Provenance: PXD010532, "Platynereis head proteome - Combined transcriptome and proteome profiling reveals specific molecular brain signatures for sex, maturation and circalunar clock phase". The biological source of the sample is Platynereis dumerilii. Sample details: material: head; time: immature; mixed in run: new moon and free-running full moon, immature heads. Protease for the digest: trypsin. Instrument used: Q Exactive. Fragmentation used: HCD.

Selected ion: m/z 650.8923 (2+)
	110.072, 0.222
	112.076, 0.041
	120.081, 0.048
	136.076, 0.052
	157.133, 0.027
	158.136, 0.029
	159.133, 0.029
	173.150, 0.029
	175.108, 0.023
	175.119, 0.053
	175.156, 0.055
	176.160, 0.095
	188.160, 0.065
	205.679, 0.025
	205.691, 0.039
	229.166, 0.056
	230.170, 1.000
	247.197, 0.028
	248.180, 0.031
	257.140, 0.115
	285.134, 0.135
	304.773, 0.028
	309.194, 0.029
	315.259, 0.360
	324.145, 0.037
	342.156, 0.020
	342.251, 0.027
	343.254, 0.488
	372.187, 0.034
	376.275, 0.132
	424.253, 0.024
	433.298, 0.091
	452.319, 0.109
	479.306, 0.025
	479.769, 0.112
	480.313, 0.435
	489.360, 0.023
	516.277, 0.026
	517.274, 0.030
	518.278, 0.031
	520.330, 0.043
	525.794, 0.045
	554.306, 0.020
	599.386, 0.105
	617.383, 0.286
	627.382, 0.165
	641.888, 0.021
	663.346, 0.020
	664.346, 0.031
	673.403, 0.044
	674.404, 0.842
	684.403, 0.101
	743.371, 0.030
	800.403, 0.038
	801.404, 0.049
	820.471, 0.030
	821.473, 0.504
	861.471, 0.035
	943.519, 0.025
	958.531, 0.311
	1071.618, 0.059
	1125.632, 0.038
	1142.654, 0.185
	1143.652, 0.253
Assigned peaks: 376.28 -> y1 | 433.30 -> y2 | 520.33 -> y3 | 617.38 -> y4 | 309.19 -> y4++ | 674.40 -> y5 | 821.47 -> y6 | 958.53 -> y7 | 479.77 -> y7++ | 343.25 -> b1 | 480.31 -> b2 | 627.38 -> b3 | 684.40 -> b4 | 315.26 -> a1 | 452.32 -> a2 | 599.39 -> a3 | 641.89 -> prec-H2O++ | 257.14 -> internal HF-CO | 285.13 -> internal HF | 342.16 -> internal HFG | 110.07 -> imm H | 120.08 -> imm F | 230.17 -> intact tag
Likeliest peptide: (+229.16)-IHFGPSGK(+229.16) (confidence 0.99)
Modified residues: a TMT 6/10/11-plex tag on the N-terminus and a TMT 6/10/11-plex tag on K8
Formula: C55[13C]8H99N13[15N]2O14
Calculated monoisotopic mass: 1299.7705 Da
Bonds covered: 7 of 7
Neutral mass: 1299.770 Da